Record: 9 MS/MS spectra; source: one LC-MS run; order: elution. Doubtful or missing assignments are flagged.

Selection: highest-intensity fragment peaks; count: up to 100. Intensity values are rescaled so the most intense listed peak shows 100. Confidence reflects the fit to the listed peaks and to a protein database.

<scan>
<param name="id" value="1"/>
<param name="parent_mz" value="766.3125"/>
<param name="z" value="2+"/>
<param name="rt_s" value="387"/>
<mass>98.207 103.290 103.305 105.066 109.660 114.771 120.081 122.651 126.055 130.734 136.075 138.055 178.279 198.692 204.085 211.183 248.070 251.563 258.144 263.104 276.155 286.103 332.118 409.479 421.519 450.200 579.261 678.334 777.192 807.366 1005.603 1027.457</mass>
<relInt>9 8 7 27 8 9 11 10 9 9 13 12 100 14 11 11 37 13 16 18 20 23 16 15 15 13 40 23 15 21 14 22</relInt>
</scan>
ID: SC[+57.0215]EQGYEVTSDEK
Assignment confidence: almost certain
Modifications: carbamidomethylation on C2
Assigned peaks: 579.261 -> y(5), 248.070 -> b(2), 678.334 -> y(6), 1027.457 -> y(9), 807.366 -> y(7), 276.155 -> y(2), 258.144 -> y(2)-18, 136.075 -> immonium Y

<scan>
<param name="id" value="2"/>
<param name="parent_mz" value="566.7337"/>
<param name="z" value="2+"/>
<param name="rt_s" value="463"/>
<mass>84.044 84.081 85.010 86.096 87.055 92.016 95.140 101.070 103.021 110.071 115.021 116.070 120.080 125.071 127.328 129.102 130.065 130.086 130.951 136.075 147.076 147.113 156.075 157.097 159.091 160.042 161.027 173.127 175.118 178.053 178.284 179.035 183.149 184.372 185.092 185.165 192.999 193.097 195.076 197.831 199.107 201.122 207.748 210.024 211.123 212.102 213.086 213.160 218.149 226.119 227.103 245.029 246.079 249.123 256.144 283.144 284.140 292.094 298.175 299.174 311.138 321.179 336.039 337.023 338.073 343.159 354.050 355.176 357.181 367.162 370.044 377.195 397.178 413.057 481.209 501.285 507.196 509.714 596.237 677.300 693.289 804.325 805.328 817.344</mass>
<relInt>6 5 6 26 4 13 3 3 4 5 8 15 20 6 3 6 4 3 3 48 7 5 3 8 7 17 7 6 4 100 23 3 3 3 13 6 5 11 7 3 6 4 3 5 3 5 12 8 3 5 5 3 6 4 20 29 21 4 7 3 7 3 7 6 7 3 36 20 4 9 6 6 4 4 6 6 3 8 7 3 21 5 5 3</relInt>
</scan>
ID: YFEPDC[+57.0215]SSK
Assignment confidence: highly likely
Modifications: carbamidomethylation on C6
Assigned peaks: 136.075 -> immonium Y, 283.144 -> a(2), 693.289 -> y(6), 120.080 -> immonium F, 596.237 -> y(5), 311.138 -> b(2), 84.044 -> immonium E-18, 481.209 -> y(4), 129.102 -> y(1)-18, 84.081 -> immonium K-17, 804.325 -> y(7)-18, 147.113 -> y(1), 321.179 -> y(3), 130.086 -> y(1)-17

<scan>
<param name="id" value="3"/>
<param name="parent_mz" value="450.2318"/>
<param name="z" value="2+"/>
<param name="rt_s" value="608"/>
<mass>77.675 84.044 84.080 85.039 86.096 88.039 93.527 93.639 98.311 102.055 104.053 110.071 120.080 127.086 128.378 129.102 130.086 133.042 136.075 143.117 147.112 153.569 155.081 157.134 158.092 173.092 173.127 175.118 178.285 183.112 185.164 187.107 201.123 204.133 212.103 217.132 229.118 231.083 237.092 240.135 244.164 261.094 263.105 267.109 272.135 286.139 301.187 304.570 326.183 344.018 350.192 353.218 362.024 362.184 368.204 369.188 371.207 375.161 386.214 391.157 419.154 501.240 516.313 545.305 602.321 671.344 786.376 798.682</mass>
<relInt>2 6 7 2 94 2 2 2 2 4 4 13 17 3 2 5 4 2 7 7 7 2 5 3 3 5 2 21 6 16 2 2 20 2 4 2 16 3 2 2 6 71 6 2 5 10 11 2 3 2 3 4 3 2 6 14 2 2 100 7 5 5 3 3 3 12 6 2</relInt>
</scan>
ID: LDGLDPNR
Assignment confidence: almost certain
Modifications: none
Assigned peaks: 386.214 -> y(3), 86.096 -> immonium L/I, 175.118 -> y(1), 201.123 -> a(2), 229.118 -> b(2), 369.188 -> y(3)-17, 671.344 -> y(6), 286.139 -> b(3), 786.376 -> y(7), 368.204 -> y(3)-18, 501.240 -> y(4), 272.135 -> y(2)-17, 212.103 -> int PN, 158.092 -> y(1)-17, 88.039 -> immonium D

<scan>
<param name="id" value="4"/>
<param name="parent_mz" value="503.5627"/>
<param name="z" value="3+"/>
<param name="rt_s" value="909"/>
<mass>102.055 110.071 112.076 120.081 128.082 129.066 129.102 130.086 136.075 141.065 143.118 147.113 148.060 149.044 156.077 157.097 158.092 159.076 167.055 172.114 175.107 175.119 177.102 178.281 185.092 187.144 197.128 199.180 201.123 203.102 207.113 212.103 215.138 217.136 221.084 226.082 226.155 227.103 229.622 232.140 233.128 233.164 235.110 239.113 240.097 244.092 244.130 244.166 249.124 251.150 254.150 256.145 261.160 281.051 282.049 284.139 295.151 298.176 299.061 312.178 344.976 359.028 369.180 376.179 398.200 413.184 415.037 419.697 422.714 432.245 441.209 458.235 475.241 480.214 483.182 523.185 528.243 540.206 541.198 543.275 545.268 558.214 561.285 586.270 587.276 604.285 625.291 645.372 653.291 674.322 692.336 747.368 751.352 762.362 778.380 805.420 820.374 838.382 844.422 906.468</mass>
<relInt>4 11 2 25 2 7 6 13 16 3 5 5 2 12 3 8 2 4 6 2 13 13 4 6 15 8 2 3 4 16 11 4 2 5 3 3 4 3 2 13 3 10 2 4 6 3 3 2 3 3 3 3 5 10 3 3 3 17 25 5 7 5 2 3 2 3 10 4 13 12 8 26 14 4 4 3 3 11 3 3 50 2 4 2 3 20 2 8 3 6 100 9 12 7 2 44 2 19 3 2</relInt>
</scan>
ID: QQEDGISFEYHR
Assignment confidence: almost certain
Modifications: none
Assigned peaks: 120.081 -> immonium F, 604.285 -> y(4), 838.382 -> y(6), 136.075 -> immonium Y, 475.241 -> y(3), 175.119 -> y(1), 751.352 -> y(5), 110.071 -> immonium H, 540.206 -> b(5)-18, 240.097 -> b(2)-17, 312.178 -> y(2), 239.113 -> b(2)-18, 102.055 -> immonium E, 419.697 -> y(6)^2+, 483.182 -> b(4)-18, 295.151 -> y(2)-17, 653.291 -> b(6)-18, 376.179 -> y(5)^2+, 586.270 -> y(4)-18, 558.214 -> b(5), 158.092 -> y(1)-17, 820.374 -> y(6)-18

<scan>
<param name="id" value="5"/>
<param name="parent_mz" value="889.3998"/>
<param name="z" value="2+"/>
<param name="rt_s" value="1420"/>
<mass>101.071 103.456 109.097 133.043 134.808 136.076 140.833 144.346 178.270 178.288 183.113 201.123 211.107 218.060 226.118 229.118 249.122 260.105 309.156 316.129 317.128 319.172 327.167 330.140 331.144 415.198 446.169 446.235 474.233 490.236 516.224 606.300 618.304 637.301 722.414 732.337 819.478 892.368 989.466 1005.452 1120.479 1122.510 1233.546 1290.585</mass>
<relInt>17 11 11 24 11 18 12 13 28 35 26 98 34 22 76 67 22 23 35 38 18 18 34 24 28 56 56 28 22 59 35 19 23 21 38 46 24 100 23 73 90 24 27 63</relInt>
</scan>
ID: EVVC[+57.0215]GLDLC[+57.0215]NQGNSGR
Assignment confidence: almost certain
Modifications: carbamidomethylation on C4 and carbamidomethylation on C9
Assigned peaks: 892.368 -> y(8), 201.123 -> a(2), 1120.479 -> y(10), 1005.452 -> y(9), 229.118 -> b(2), 1290.585 -> y(12), 490.236 -> y(5), 446.169 -> int C[+57.0215]GLD, 732.337 -> y(7), 516.224 -> int LC[+57.0215]NQ, 211.107 -> b(2)-18, 331.144 -> int C[+57.0215]GL, 133.043 -> immonium C(cam), 260.105 -> int VC[+57.0215], 218.060 -> int C[+57.0215]G, 317.128 -> int VC[+57.0215]G, 319.172 -> y(3), 101.071 -> immonium Q

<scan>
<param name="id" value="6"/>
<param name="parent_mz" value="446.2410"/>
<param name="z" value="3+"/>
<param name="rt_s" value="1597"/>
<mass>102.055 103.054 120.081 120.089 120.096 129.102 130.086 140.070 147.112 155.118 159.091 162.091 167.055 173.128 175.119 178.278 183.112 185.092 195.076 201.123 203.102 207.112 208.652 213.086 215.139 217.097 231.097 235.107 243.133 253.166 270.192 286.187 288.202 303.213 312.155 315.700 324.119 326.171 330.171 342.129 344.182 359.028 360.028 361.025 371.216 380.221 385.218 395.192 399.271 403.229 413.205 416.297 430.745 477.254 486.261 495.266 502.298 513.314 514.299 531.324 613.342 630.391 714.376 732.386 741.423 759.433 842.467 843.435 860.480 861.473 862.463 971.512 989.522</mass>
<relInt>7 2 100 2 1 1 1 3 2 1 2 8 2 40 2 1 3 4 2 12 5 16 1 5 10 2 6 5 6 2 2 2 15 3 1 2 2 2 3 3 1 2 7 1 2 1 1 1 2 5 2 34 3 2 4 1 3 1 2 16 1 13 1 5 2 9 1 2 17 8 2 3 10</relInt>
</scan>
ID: FSLETEVDLRK
Assignment confidence: almost certain
Modifications: none
Assigned peaks: 120.081 -> immonium F, 173.128 -> int SL-28, 416.297 -> y(3), 860.480 -> y(7), 531.324 -> y(4), 207.112 -> a(2), 630.391 -> y(5), 201.123 -> int SL, 215.139 -> int LE-28, 989.522 -> y(8), 759.433 -> y(6), 102.055 -> immonium E, 243.133 -> int LE, 231.097 -> int ET, 213.086 -> int ET-18, 203.102 -> int ET-28, 235.107 -> b(2), 486.261 -> y(8)-18^2+, 971.512 -> y(8)-18, 303.213 -> y(2), 430.745 -> y(7)^2+, 183.112 -> int SL-18, 371.216 -> y(6)-18^2+, 741.423 -> y(6)-18, 286.187 -> y(2)-17, 399.271 -> y(3)-17, 315.700 -> y(5)^2+, 217.097 -> b(2)-18, 514.299 -> y(4)-17, 147.112 -> y(1), 326.171 -> int LET-18, 270.192 -> int LR, 208.652 -> y(3)^2+, 385.218 -> int DLR, 129.102 -> y(1)-18, 842.467 -> y(7)-18, 344.182 -> int LET, 495.266 -> y(8)^2+, 513.314 -> y(4)-18, 130.086 -> y(1)-17, 380.221 -> y(6)^2+

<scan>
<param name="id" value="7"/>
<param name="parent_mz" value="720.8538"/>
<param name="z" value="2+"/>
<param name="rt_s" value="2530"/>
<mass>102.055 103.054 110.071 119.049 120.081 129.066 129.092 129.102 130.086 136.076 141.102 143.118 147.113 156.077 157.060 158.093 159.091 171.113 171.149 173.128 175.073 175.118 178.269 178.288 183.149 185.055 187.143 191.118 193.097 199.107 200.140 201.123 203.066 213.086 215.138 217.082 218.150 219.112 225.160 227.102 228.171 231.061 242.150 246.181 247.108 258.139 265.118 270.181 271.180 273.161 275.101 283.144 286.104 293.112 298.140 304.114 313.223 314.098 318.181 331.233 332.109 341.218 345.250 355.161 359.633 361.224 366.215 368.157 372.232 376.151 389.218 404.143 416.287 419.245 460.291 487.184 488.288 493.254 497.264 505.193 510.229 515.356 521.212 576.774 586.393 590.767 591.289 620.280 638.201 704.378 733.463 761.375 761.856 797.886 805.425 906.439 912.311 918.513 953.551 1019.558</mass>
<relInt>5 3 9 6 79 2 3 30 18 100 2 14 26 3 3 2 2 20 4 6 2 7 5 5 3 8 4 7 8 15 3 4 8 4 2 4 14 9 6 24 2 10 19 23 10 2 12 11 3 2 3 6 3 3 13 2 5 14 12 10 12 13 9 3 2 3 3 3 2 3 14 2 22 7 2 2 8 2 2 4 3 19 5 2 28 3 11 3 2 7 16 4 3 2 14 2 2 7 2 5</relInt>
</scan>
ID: EYETLTLGDMIR
Assignment confidence: almost certain
Modifications: none
Assigned peaks: 136.076 -> immonium Y, 805.425 -> y(7), 265.118 -> a(2), 591.289 -> y(5), 918.513 -> y(8), 175.118 -> y(1), 704.378 -> y(6), 419.245 -> y(3), 102.055 -> a(1), 1019.558 -> y(9), 505.193 -> b(4)-18, 293.112 -> b(2), 275.101 -> b(2)-18, 271.180 -> y(2)-17, 404.143 -> b(3)-18, 158.093 -> y(1)-17

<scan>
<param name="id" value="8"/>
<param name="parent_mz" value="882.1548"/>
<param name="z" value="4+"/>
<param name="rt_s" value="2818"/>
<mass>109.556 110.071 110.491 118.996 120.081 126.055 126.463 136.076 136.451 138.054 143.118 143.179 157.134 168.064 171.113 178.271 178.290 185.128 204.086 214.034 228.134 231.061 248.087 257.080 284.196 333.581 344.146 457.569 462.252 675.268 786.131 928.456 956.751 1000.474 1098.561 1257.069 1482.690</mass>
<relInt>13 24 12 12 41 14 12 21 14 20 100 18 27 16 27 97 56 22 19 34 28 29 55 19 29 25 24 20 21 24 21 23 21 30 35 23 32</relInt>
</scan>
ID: GILGYTEHQVVSSDFNSDTHSSTFDAGAGIALND
Assignment confidence: about even
Assigned peaks: 143.118 -> a(2), 248.087 -> y(2), 120.081 -> immonium F, 1098.561 -> b(10), 284.196 -> b(3), 231.061 -> y(2)-17, 171.113 -> b(2), 344.146 -> y(3)-17, 110.071 -> immonium H, 136.076 -> immonium Y

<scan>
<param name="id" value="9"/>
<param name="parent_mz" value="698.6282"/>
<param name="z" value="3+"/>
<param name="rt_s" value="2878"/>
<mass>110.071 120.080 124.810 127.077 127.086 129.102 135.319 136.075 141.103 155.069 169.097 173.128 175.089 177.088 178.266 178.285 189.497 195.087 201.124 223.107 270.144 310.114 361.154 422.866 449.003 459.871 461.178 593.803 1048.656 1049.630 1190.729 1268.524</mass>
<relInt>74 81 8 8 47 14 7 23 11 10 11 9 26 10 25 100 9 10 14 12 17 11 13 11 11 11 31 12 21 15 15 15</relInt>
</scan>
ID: DGHQSSHGDIFSHFFGDFG
Assignment confidence: about even
Assigned peaks: 120.080 -> immonium F, 110.071 -> immonium H, 461.178 -> b(9)^2+, 1268.524 -> b(12), 223.107 -> y(2), 310.114 -> b(3)

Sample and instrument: This one is from Homo sapiens. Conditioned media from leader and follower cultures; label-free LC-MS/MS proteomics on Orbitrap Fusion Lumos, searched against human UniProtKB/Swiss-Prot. Sample details: material: conditioned medium; strain: follower subpopulation. The peptides result from digestion with trypsin. MS instrument: Thermo Orbitrap Fusion Lumos Tribrid | fragmentation: HCD.